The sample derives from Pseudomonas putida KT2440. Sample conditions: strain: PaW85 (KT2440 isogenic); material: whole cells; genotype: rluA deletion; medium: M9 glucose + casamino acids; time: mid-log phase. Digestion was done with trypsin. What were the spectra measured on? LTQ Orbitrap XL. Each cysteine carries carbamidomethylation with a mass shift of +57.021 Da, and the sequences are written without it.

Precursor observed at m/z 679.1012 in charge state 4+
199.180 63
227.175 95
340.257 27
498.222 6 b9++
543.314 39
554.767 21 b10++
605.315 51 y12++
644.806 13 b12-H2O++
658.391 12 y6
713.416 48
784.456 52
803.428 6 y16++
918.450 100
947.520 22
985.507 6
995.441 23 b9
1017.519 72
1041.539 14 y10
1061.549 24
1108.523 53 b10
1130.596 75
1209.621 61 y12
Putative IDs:
1. KEHAEDGDILPTVVPAGPDNPLGPFK, 60%
Probable second peptide in the scan: ILLVDDESAILR (2+), giving 227.18 [b2], 340.26 [b3], 918.45 [y8], 1017.52 [y9], 1130.60 [y10]